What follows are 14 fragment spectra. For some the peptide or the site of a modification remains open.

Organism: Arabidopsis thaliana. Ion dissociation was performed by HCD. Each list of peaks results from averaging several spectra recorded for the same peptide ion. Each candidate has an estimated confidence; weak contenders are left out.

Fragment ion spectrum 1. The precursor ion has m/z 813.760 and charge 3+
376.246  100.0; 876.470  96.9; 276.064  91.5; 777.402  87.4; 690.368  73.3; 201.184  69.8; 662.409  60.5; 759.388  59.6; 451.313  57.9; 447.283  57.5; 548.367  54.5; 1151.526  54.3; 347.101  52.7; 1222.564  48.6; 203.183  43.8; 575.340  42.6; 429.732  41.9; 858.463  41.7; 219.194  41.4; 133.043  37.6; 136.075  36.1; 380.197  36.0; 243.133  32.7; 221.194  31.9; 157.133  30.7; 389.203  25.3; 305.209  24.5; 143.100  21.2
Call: [iTRAQ8plex]-AAQDSVC[Carbamidomethyl]DAIEAIEGGPK[iTRAQ8plex]
Match confidence: high
Matched intensity: 74% | Organism: Arabidopsis thaliana | Order not fixed by the main ion series: C7-D8, I10-E14
Ion assignments: imm(C(cam)) (133.043); internal-IE (243.133); internal-C[Carbamidomethyl]D (276.064); tag ion (305.209); internal-C[Carbamidomethyl]DA (347.101); b1 (376.246); b2 (447.283); y1 (451.313); y2 (548.367); b3 (575.340); y4 (662.409); b4 (690.368); b5-H2O (759.388); b5 (777.402); b6-H2O (858.463); b6 (876.470); b8 (1151.526); b9 (1222.564)

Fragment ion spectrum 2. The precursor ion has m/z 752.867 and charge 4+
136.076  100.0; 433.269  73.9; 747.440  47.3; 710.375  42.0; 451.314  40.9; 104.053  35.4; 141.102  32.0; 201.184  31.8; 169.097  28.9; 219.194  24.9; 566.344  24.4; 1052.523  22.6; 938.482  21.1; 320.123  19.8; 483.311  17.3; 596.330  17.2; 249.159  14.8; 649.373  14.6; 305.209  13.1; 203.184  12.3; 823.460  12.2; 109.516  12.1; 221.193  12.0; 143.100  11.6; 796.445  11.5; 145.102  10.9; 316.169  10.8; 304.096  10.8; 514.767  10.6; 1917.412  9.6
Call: [iTRAQ8plex]-QYNLDNMMDGFYIAPAFM[Oxidation]DK[iTRAQ8plex]
Match confidence: medium
Ion assignments: imm(M) (104.053); imm(Y) (136.076); internal-AP-CO (141.102); internal-AP (169.097); internal-MDG (304.096); tag ion (305.209); internal-PAF (316.169); internal-DGF (320.123); b1 (433.269); y1 (451.314); y6^2+ (514.767); y2 (566.344); b2 (596.330); y3-CH4SO (649.373); b3 (710.375); y4-CH4SO (796.445); b4 (823.460); b5 (938.482); b6 (1052.523)

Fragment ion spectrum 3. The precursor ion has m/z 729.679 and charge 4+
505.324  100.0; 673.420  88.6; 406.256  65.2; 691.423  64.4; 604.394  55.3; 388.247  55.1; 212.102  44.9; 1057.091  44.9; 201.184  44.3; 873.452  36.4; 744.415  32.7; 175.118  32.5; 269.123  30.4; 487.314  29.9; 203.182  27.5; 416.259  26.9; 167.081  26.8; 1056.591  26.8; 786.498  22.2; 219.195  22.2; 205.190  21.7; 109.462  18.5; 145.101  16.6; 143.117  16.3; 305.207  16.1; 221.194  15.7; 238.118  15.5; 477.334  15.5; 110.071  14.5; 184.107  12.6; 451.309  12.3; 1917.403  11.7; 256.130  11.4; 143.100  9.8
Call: [iTRAQ8plex]-TVVSIPNGPSALAVK[iTRAQ8plex]EAAWGLAR
Match confidence: fairly high
Matched intensity: 71% | Order not fixed by the main ion series: P6-K15, A17-W19, G20-A22
Ion assignments: y1 (175.118); internal-PN-CO (184.107); internal-PN (212.102); internal-PSA-H2O (238.118); internal-PSA (256.130); internal-PNG (269.123); tag ion (305.207); b1 (406.256); y4 (416.259); a2 (477.334); b2-H2O (487.314); b2 (505.324); b3 (604.394); b4-H2O (673.420); b4 (691.423); y7 (744.415); b5-H2O (786.498); y8 (873.452); y18^2+ (1056.591); y18^2+ 13C (1057.091)

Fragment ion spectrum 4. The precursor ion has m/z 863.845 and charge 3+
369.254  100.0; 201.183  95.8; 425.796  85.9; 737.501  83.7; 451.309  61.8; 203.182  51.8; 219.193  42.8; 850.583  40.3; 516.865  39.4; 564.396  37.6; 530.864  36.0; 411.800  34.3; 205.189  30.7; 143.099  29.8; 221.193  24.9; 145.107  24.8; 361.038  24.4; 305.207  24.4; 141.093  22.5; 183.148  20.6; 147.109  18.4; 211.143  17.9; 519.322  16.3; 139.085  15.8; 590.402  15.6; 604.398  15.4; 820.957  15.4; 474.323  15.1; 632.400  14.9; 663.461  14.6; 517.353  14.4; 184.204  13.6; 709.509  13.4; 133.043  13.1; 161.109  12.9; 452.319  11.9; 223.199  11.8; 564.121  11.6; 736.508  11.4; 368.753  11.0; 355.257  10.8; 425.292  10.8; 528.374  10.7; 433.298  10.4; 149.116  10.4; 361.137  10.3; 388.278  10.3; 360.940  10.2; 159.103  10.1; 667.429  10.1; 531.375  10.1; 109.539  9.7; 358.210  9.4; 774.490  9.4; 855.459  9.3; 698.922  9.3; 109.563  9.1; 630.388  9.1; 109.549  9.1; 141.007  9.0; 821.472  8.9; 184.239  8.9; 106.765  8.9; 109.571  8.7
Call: [iTRAQ8plex]-K[iTRAQ8plex]LPLFGC[Carbamidomethyl]TDSAQVLK[iTRAQ8plex]
Match confidence: high
Matched intensity: 43% | Order not fixed by the main ion series: G6-D9, S10-Q12
Ion assignments: imm(C(cam)) (133.043); tag ion (305.207); internal-PLF (358.210); b1^2+ (369.254); b2^2+ (425.796); y1-H2O (433.298); y1 (451.309); y1 13C (452.319); b3^2+ (474.323); b4^2+ (530.864); y2 (564.396); b5^2+ (604.398); y3 (663.461); a1 (709.509); b1 (737.501); y4-NH3 (774.490); b9^2+ (820.957); b9^2+ 13C (821.472); b2 (850.583); b10-H2O^2+ (855.459)

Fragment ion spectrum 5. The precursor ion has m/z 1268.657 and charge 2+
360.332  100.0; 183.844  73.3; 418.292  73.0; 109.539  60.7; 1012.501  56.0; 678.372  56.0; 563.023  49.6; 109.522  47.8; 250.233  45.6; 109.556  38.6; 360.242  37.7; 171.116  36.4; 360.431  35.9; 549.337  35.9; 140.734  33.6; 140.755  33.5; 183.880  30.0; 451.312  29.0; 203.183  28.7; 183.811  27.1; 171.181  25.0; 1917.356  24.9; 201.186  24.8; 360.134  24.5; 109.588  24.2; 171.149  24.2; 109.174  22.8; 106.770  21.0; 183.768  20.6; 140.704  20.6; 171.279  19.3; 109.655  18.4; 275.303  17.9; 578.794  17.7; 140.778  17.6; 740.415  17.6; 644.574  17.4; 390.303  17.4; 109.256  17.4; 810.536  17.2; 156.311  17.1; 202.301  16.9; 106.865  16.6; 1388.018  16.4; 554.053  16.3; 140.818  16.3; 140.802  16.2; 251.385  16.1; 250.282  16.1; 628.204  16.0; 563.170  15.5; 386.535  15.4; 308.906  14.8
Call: [iTRAQ8plex]-LMEYGNMLVMEQENVK[iTRAQ8plex]
Match confidence: fairly high
Matched intensity: 17% | Organism: Arabidopsis thaliana | Order not fixed by the main ion series: Y4-N6, M7-V15
Ion assignments: a1 (390.303); b1 (418.292); y1 (451.312); b2 (549.337); b3 (678.372); b6 (1012.501)

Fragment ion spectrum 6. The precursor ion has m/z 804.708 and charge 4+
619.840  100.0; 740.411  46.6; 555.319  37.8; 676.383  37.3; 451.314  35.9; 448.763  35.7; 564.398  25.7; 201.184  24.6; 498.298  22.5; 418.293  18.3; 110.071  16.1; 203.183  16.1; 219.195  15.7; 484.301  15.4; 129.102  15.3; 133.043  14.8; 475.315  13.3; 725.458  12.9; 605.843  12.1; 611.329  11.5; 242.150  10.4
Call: [iTRAQ8plex]-IGHLGNVNELQLLGC[Carbamidomethyl]LAGVEM[Oxidation]ILK[iTRAQ8plex]
Match confidence: fairly high
Matched intensity: 82% | Organism: Arabidopsis thaliana | Order not fixed by the main ion series: H3-L4, G5-N6, L12-I22
Ion assignments: imm(H) (110.071); imm(C(cam)) (133.043); internal-LQ (242.150); b1 (418.293); b6^2+ (448.763); y1 (451.314); b2 (475.315); b7^2+ (498.298); b8^2+ (555.319); y2 (564.398); b9-NH3^2+ (611.329); b9^2+ (619.840); b10^2+ (676.383); b4 (725.458); b11^2+ (740.411)

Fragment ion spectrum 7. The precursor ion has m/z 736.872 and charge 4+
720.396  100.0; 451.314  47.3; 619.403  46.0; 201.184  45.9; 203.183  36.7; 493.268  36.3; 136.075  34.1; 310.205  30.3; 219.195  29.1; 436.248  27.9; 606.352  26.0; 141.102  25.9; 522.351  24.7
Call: [iTRAQ8plex]-MGINPIM[Oxidation]M[Oxidation]SAGELESGNAGEPAK[iTRAQ8plex]
Match confidence: fairly high
Matched intensity: 66% | Organism: Arabidopsis thaliana | Order not fixed by the main ion series: P5-E20
Ion assignments: y3^2+ (310.205); b1 (436.248); y1 (451.314); b2 (493.268); y2 (522.351); b3 (606.352); y3 (619.403); b4 (720.396)

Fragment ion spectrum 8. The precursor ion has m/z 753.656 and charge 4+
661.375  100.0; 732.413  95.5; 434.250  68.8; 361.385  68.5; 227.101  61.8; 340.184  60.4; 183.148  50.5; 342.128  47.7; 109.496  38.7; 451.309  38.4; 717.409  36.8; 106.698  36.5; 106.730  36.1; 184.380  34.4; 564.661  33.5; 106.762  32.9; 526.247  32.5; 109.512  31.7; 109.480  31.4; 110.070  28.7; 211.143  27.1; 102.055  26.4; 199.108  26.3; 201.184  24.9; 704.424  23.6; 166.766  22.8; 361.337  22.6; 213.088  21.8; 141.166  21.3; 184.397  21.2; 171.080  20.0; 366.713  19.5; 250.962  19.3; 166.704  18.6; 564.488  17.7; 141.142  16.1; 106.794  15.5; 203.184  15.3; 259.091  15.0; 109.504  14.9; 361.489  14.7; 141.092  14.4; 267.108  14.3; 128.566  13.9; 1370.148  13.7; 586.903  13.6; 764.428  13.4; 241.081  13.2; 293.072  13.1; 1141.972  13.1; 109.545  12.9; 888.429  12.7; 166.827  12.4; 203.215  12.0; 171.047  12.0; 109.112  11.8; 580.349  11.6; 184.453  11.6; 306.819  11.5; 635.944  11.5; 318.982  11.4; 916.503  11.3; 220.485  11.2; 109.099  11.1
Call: [iTRAQ8plex]-Q[Deamidated]LNAPLEEVDPEIADIIEHEK[iTRAQ8plex]
Match confidence: fairly high
Matched intensity: 34% | Organism: Arabidopsis thaliana | Order not fixed by the main ion series: L2-N3, P5-E18
Ion assignments: imm(E) (102.055); imm(H) (110.070); internal-PLE (340.184); internal-DPE (342.128); b1 (434.250); y1 (451.309); internal-PEIAD (526.247); y2 (580.349); b3 (661.375); a4 (704.424); y3 (717.409); b4 (732.413)

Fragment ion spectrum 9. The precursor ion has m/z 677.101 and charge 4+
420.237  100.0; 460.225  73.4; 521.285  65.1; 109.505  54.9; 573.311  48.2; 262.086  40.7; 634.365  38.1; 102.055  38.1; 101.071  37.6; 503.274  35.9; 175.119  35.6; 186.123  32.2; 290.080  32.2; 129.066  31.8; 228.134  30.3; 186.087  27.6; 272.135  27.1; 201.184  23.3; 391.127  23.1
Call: [iTRAQ8plex]-DTLGQEINVTC[Carbamidomethyl]EVQQLLGNNR
Match confidence: fairly high
Matched intensity: 82% | Organism: Arabidopsis thaliana | Order not fixed by the main ion series: G4-L16, G18-N20
Ion assignments: imm(Q) (101.071); imm(E) (102.055); y1 (175.119); internal-GQ (186.087); internal-IN (228.134); internal-TC[Carbamidomethyl] (262.086); y2-NH3 (272.135); internal-C[Carbamidomethyl]E (290.080); internal-TC[Carbamidomethyl]E (391.127); b1 (420.237); y4 (460.225); b2-H2O (503.274); b2 (521.285); y5 (573.311); b3 (634.365)

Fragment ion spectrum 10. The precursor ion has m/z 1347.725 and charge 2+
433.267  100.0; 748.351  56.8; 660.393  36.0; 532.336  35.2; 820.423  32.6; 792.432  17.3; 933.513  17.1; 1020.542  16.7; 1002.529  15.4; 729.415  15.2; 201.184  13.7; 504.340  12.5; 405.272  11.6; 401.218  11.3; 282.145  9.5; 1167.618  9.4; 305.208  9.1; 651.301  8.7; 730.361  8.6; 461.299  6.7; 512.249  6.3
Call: [iTRAQ8plex]-QVQC[Carbamidomethyl]ISFIAYK[iTRAQ8plex]PPSFTEA
Match confidence: high
Matched intensity: 86% | Order not fixed by the main ion series: I8-K11, P13-A18
Ion assignments: internal-PPS (282.145); tag ion (305.208); a1 (405.272); b1 (433.267); a2 (504.340); b2 (532.336); y6 (651.301); b3 (660.393); y7 (748.351); a4 (792.432); b4 (820.423); b5 (933.513); b6-H2O (1002.529); b6 (1020.542); b7 (1167.618)

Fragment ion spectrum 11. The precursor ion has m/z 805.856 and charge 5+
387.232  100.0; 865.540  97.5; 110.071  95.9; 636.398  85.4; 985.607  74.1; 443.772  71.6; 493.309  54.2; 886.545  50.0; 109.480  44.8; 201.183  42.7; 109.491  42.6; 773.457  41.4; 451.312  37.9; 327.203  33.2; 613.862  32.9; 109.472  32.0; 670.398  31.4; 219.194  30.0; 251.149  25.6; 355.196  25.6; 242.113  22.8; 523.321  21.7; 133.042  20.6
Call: [iTRAQ8plex]-FALHLVPSGILNEDTTC[Carbamidomethyl]VIGNGVVVHLPGLFK[iTRAQ8plex]
Match confidence: fairly high
Matched intensity: 80% | Organism: Arabidopsis thaliana | Order not fixed by the main ion series: F1-A2, P7-G9, L11-L27, P28-F31
Ion assignments: imm(H) (110.071); imm(C(cam)) (133.042); internal-PSG (242.113); internal-LH (251.149); internal-PSGI (355.196); b4^2+ (387.232); b5^2+ (443.772); y1 (451.312); b6^2+ (493.309); b2 (523.321); b9^2+ (613.862); b3 (636.398); b10^2+ (670.398); b4 (773.457); y5 (865.540); b5 (886.545); b6 (985.607)

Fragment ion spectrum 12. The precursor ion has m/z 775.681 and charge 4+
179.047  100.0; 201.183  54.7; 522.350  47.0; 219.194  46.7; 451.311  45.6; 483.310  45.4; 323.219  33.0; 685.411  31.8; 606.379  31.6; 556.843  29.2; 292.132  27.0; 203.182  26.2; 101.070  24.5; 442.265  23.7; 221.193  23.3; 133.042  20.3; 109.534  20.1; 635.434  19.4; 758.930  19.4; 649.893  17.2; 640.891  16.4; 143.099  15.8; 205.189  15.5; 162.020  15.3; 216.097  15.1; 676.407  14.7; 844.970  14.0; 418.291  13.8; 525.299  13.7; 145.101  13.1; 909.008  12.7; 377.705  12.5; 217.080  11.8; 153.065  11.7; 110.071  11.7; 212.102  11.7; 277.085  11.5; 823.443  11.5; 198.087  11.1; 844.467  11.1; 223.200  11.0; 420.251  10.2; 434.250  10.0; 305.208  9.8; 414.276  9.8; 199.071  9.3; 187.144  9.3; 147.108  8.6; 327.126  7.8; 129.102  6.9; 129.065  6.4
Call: [iTRAQ8plex]-LK[iTRAQ8plex]DFVSAM[Oxidation]ESSSTIQSEIAK[iTRAQ8plex]
Match confidence: high
Matched intensity: 36% | Organism: Arabidopsis thaliana | Order not fixed by the main ion series: K2-D3, S10-E17
Ion assignments: imm(Q) (101.070); tag ion (305.208); b1 (418.291); y1 (451.311); b3^2+ (483.310); y2 (522.350); b4^2+ (556.843); b5^2+ (606.379); y3 (635.434); b6-H2O^2+ (640.891); b6^2+ (649.893); b7-H2O^2+ (676.407); b7^2+ (685.411); b8^2+ (758.930); b9^2+ (823.443)

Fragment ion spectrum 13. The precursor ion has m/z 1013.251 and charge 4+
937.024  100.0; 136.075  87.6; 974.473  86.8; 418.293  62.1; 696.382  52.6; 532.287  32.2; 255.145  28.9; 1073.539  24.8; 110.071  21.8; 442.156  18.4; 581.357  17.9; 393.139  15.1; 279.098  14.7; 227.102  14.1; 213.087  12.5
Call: [iTRAQ8plex]-IYDYDVYNDVGDPDNDPELARPVIGGLTHPYPR
Match confidence: low
Ion assignments: imm(H) (110.071); imm(Y) (136.075); internal-DP (213.087); internal-PE (227.102); y2-NH3 (255.145); internal-YD (279.098); internal-YND (393.139); b1 (418.293); internal-YDY (442.156); y4 (532.287); b2 (581.357); b3 (696.382); y17^2+ (937.024); b5 (974.473); b6 (1073.539)

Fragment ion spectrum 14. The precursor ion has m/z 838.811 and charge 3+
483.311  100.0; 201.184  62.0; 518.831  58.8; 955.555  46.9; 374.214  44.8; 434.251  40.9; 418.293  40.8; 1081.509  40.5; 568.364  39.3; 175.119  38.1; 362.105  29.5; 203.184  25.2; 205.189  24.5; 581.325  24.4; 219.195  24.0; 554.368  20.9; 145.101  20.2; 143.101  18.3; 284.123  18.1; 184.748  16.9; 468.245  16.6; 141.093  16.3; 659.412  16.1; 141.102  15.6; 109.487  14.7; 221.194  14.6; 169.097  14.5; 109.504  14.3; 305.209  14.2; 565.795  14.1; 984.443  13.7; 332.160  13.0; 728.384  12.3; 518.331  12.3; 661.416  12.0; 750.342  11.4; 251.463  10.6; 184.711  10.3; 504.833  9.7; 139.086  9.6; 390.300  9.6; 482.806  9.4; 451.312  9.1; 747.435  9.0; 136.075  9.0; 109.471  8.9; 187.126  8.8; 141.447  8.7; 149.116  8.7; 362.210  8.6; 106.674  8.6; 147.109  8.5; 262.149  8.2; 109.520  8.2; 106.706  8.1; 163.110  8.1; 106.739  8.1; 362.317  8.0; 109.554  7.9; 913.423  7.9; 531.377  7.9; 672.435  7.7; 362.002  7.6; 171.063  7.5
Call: [iTRAQ8plex]-EFFN[Deamidated]QGVK[iTRAQ8plex]PGELAIISR
Match confidence: low
Next best: [iTRAQ8plex]-EFFNQ[Deamidated]GVK[iTRAQ8plex]PGELAIISR (low)
The site of the modification is ambiguous.
Organism: Arabidopsis thaliana
Ion assignments (first sequence): y1 (175.119); y2 (262.149); tag ion (305.209); b1 (434.251); b2 (581.325); y6 (672.435); b3 (728.384); y9 (955.555)